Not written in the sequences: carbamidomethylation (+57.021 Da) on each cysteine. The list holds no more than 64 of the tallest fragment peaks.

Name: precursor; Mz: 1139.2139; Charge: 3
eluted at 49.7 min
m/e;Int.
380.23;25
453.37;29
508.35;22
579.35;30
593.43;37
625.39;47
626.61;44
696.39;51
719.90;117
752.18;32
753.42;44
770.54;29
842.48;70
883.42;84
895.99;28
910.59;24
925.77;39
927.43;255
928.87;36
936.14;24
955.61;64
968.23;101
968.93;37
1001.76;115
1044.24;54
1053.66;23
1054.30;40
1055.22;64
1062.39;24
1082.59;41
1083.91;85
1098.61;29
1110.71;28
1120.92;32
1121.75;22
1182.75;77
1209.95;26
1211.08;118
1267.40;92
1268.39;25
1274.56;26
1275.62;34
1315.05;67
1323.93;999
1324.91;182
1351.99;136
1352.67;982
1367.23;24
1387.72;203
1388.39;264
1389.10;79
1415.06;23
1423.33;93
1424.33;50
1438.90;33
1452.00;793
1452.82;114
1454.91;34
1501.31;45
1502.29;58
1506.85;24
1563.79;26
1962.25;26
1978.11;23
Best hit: no reliable match
Measured neutral mass: 3414.620 Da

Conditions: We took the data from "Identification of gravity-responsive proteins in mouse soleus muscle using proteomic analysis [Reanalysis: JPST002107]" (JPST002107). Origin (species): Mus musculus. Sample details: strain: C57BL/6J; material: soleus muscle; treatment: hypergravity. Cleavage enzyme: trypsin. The experiment used LTQ Orbitrap Elite as its mass spectrometer. Expect fragment mass errors of up to 0.5 m/z.